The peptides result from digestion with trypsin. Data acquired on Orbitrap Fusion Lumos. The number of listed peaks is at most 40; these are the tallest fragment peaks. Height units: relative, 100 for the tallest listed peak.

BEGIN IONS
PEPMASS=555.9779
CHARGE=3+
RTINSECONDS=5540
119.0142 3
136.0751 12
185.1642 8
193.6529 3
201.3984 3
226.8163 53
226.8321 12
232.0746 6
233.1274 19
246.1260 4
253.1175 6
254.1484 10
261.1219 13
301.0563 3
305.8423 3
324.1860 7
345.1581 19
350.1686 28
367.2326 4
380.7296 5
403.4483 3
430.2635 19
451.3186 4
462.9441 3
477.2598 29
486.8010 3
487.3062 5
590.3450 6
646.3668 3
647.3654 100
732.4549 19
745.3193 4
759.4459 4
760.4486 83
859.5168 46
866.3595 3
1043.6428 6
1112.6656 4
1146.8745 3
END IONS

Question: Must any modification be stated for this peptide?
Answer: Yes, record a TMTpro tag on the N-terminus and carbamidomethylation on C9.

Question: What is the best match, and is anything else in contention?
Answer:
1) [+304.2071]-GDLGLVIAC[+57.0215]LPYA (99%)

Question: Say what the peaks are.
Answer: [(253.1175, "y2 +YA"), (350.1686, "y3 +P"), (477.2598, "b2 +[+304.2071]-GD"), (590.3450, "b3 +L"), (647.3654, "b4 +G"), (760.4486, "b5 +L"), (859.5168, "b6 +V"), (1043.6428, "b8 +IA"), (732.4549, "a5"), (232.0746, "int(AC[+57.0215])"), (233.1274, "int(PY-CO)"), (261.1219, "int(PY)"), (345.1581, "int(IAC[+57.0215])"), (136.0751, "immonium Y")]

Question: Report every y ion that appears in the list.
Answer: y2 and y3.

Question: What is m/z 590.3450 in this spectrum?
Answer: Assignment for m/z 590.3450: b3, i.e. the first 3 residues (GDL), charge 1+.

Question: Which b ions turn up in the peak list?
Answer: b2, b3, b4, b5, b6 and b8.